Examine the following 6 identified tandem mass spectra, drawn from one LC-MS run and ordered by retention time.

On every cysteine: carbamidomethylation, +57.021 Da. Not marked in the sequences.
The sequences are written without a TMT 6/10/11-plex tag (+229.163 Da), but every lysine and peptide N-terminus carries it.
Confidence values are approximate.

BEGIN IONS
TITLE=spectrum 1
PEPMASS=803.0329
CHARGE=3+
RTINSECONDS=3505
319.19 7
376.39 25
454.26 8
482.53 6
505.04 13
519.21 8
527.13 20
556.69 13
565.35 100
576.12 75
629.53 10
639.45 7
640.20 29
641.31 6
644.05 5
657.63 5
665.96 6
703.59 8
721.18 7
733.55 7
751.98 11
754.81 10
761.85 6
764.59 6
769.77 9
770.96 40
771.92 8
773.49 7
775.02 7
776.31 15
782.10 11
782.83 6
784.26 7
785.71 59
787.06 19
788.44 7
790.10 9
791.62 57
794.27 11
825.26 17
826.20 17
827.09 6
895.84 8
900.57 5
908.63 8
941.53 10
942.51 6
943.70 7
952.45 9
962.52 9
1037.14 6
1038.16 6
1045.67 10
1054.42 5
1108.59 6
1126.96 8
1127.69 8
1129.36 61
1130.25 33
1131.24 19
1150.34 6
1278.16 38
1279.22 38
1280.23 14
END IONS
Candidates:
- STCSCPDLQPNGQDLGESGR: highly likely
Mods: only the fixed ones; Molecular formula: C92[13C]4H156N29[15N]O38S2; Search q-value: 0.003
What each peak is: y(3) 319.19, y(5) 505.04, b(7)++ 519.21, y(11)++ 565.35, y(12)++ 629.53, y(15)-H2O++ 782.83, y(15)++ 791.62, b(5) 825.26, y(19)++ 1045.67, y(11) 1129.36, y(11) iso1 1130.25, b(8) 1150.34, b(9) 1278.16, b(9) iso1 1279.22

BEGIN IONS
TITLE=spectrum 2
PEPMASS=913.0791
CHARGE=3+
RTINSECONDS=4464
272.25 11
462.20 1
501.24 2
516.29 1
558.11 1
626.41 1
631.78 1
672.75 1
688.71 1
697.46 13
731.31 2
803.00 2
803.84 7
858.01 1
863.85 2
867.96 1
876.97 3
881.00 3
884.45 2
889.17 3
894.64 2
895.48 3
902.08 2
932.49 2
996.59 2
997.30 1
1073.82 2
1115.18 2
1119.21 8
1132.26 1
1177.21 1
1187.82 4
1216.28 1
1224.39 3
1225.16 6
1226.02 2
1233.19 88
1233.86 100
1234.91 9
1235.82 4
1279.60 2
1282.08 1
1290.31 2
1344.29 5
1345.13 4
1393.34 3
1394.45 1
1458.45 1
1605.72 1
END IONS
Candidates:
- RVSVCAETFNPDEEEEDNDPR: almost certain
Mods: only the fixed ones; Molecular formula: C109[13C]4H174N31[15N]O45S; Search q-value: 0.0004
What each peak is: y(2) 272.25, b(10)++ 697.46, b(6) 902.08, b(14)++ 932.49, b(17)++ 1119.21, b(19)-H2O++ 1224.39, b(19)++ 1233.86, y(11) 1344.29, y(11) iso1 1345.13, b(10) 1393.34, b(10) iso1 1394.45, y(12) 1458.45

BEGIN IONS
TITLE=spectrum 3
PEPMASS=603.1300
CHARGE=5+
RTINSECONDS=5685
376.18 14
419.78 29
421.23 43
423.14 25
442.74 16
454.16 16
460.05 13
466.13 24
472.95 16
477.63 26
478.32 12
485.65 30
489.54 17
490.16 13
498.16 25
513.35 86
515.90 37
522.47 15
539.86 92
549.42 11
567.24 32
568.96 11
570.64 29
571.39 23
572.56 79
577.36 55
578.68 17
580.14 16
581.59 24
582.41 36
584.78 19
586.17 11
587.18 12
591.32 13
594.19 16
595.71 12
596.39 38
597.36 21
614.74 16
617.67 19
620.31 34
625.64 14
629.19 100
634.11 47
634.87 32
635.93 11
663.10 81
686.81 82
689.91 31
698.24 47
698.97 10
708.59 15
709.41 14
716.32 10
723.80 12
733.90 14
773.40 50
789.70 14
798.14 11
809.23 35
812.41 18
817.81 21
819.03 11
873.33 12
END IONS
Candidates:
- KDDGGIVICEAQNQALPSGHSK: almost certain
Mods: only the fixed ones; Molecular formula: C120[13C]12H218N33[15N]3O41S; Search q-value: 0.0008
What each peak is: y(1) 376.18, b(7)++ 572.56, b(8)++ 629.19, y(11)++ 698.24, y(12)++ 733.90, b(10)++ 773.40, b(11)++ or y(21)+++ 809.23

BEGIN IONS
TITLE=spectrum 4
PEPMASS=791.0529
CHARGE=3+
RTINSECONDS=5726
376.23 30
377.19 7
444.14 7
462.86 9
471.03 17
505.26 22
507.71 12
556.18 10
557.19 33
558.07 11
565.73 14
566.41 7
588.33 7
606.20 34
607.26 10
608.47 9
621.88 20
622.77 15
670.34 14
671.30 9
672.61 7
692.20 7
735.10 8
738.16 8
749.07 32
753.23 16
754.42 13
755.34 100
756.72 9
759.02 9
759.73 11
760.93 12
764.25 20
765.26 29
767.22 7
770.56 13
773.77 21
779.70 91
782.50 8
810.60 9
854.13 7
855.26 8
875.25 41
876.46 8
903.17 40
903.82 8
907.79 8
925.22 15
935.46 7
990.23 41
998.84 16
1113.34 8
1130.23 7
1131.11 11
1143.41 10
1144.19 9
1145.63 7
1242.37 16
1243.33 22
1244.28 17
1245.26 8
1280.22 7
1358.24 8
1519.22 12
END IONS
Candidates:
- DVILQDDDVDCTM(ox)TEK: almost certain
Mods: oxidation on M13; Molecular formula: C92[13C]8H165N21[15N]2O38S2; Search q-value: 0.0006
What each peak is: y(1) 376.23, b(2) 444.14, y(2) 505.26, y(6)++ 507.71, b(3) 557.19, b(3) iso1 558.07, y(3)-H2O 588.33, y(3) 606.20, y(3) iso1 607.26, b(9)++ 621.88, b(4) 670.34, y(9)++ 672.61, y(4) 753.23, b(11)++ 759.73, y(13)++ 907.79, b(15)++ 998.84, b(8) 1143.41, b(9) 1242.37

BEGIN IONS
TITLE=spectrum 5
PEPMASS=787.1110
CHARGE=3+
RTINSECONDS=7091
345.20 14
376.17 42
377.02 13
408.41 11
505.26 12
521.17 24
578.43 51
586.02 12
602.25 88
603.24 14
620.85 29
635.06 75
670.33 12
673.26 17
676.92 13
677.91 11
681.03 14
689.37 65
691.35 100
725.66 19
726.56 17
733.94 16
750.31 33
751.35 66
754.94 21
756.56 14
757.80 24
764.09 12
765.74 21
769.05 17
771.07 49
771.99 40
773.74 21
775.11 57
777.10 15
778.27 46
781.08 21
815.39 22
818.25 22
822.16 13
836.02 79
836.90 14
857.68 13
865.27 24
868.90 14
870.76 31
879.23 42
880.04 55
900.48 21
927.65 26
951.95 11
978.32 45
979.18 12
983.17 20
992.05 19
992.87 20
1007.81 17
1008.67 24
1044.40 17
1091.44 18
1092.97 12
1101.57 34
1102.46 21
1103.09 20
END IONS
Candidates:
- DLKPENILCESPEK: almost certain
Mods: only the fixed ones; Molecular formula: C95[13C]12H178N21[15N]3O32S; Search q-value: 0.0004
What each peak is: b(1) or y(4)++ 345.20, y(1) 376.17, y(1) iso1 377.02, b(3)++ 408.41, y(2) 505.26, b(5)++ 521.17, b(6)++ 578.43, y(3) 602.25, y(3) iso1 603.24, b(7)++ 635.06, y(4) 689.37, b(8)++ 691.35, p-H2O+++ 781.08, b(3) 815.39, y(5) 818.25, b(10)++ 836.02, b(11)++ 879.23, y(6) 978.32, y(6) iso1 979.18, y(7) 1091.44

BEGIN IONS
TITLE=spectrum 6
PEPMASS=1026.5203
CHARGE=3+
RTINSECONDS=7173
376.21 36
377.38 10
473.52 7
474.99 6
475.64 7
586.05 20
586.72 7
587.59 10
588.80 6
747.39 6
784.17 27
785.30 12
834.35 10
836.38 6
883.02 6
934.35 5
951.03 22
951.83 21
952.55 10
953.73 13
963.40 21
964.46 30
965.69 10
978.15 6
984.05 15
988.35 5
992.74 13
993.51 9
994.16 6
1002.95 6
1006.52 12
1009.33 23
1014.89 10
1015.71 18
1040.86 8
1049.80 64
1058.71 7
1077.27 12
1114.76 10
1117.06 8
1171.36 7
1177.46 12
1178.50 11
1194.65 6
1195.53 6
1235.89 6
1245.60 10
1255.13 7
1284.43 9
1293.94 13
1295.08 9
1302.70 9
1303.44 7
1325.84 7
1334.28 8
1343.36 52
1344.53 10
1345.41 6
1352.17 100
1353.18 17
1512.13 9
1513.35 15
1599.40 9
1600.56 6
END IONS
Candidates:
- ENIPTPALESTESSNTTIEDEDVK: almost certain
Mods: only the fixed ones; Molecular formula: C124[13C]8H215N29[15N]2O52; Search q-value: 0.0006
What each peak is: y(1) 376.21, y(1) iso1 377.38, b(12)-H2O++ 747.39, y(12)++ or b(5) 784.17, y(5) 834.35, b(16)++ 951.03, b(7) 952.55, y(6) 963.40, y(8) 1177.46, y(8) iso1 1178.50, b(9) 1194.65

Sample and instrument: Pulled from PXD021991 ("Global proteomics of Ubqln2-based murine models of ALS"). The study's record names Homo sapiens and Mus musculus. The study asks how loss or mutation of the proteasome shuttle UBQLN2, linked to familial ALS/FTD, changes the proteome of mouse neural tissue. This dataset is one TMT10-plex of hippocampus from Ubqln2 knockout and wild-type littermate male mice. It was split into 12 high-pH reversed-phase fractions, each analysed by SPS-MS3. Conditions of this sample: material: hippocampus; tmt channels: Ubqln2 knockout and wild type littermates mixed; method: TMT10-plex SPS-MS3, Orbitrap Fusion; fraction: 5. The protease used was trypsin. Which fragmentation method? CID. Fragment m/z values are accurate only to about 0.5.